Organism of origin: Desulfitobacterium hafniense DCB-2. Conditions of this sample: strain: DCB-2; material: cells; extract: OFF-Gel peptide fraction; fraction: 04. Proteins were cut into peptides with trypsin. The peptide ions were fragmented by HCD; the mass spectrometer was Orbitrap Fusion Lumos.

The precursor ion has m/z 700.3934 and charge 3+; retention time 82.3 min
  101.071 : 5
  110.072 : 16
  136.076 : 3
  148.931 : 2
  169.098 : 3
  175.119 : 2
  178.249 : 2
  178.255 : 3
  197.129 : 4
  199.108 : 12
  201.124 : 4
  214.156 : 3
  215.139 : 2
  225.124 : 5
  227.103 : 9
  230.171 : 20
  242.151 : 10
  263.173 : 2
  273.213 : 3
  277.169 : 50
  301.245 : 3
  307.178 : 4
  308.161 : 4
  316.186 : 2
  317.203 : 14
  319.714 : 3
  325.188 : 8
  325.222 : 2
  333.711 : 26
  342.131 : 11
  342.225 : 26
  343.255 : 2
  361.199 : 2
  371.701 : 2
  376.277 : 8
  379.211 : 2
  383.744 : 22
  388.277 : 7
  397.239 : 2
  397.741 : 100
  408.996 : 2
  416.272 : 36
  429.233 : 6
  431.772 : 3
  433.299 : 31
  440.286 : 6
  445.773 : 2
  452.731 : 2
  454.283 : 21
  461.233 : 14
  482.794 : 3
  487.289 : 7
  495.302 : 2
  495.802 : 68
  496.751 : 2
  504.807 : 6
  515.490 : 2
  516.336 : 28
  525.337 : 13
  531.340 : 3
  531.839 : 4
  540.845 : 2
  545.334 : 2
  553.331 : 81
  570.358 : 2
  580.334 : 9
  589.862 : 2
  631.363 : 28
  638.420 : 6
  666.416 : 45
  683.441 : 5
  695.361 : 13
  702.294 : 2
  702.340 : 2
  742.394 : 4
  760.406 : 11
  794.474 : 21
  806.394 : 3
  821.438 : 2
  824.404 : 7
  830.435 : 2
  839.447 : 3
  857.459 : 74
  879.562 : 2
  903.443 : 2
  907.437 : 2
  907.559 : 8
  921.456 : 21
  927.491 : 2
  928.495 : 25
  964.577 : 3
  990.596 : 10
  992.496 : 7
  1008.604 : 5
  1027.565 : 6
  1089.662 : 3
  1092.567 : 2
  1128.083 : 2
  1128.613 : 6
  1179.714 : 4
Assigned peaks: y1 +K(tmt) = 376.277, y2 +G = 433.299, y3 +M(ox) = 580.334, y4 +D = 695.361, y5 +E = 824.404, y6 +P = 921.456, y6++ = 461.233, y7 +A = 992.496, y7++ = 496.751, b1 +(tmt)-S = 317.203, b2 +V = 416.272, b3 +H = 553.331, b3++ = 277.169, b4 +L = 666.416, b4++ = 333.711, b5 +Q = 794.474, b5++ = 397.741, b6 +L = 907.559, b6++ = 454.283, b7 +T = 1008.604, b7++ = 504.807, b9++ +VA = 589.862, y3-CH4SO = 516.336, y4-CH4SO = 631.363, y5-CH4SO = 760.406, y5-H2O = 806.394, y6-CH4SO = 857.459, y6-H2O = 903.443, y6-CH4SO++ = 429.233, y7-CH4SO = 928.495, y8-CH4SO = 1027.565, y9-CH4SO = 1128.613, b6-NH3++ = 445.773, b7-H2O = 990.596, b7-H2O++ = 495.802, b8-H2O = 1089.662, b8-H2O++ = 545.334, a2 = 388.277, a3 = 525.337, a4 = 638.420, a6 = 879.562, AP internal = 169.098, LT-H2O internal = 197.129, PE-CO internal = 199.108, TV internal = 201.124, LQ-CO internal = 214.156, LT internal = 215.139, PE internal = 227.103, LQ internal = 242.151, PED internal = 342.131, HLQ internal = 379.211, imm. Q = 101.071, imm. H = 110.072, intact tag = 230.171
Proposed sequence: (tmt)-SVHLQLTVAPEDM(ox)GK(tmt)
Confidence: 99%
Modified residues: a TMT 6/10/11-plex tag on the N-terminus, oxidation on M13 and a TMT 6/10/11-plex tag on K15 | Molecular formula: C86[13C]8H157N21[15N]2O28S | Calculated mass: 2098.1498 Da | Mass error: +4.1 ppm | Protein's organism: Desulfitobacterium hafniense | Neutral mass: 2098.158 Da